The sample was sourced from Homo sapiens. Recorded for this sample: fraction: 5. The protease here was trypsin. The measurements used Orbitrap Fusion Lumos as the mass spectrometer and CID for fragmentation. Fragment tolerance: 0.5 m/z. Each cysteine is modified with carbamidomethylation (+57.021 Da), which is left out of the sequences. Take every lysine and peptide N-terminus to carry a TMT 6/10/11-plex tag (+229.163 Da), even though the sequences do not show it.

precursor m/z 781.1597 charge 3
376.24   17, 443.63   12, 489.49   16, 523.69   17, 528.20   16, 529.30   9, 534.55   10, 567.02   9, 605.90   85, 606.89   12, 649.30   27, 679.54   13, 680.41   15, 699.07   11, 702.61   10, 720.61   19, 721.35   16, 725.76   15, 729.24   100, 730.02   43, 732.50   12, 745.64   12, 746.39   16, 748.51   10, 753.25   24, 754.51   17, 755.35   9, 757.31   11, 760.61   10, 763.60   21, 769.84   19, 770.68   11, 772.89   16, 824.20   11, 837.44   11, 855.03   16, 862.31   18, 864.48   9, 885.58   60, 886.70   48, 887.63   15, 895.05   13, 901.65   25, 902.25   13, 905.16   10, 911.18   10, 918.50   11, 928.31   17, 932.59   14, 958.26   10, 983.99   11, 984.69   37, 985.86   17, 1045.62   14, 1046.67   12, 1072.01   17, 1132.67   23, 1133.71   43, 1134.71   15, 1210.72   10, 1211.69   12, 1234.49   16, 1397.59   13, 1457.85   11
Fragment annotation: 376.24 y1 +K, 489.49 y2 +L, 885.58 y6, 984.69 y7 +V, 932.59 b7, 1045.62 b8 +L, 1132.67 b9 +S, 567.02 b9²⁺, 679.54 b11²⁺ +PQ, 729.24 b12²⁺ +V, 1211.69 b10-H2O, 985.86 y7 iso1
Peptide: AQVPPPLLSPQVPVSLLK (90%)
Theoretical neutral mass: 2340.4550 Da
Error: +1.0 ppm
Share of listed intensity explained: 27%
From protein: Trinucleotide repeat-containing gene 6A protein (TNRC6A, Q8NDV7)
Position in protein: 1364-1381
Organism: Homo sapiens
Measured neutral mass: 2340.457 Da
Stretches of unproven order: A1-L7, P10-Q11, P13-L16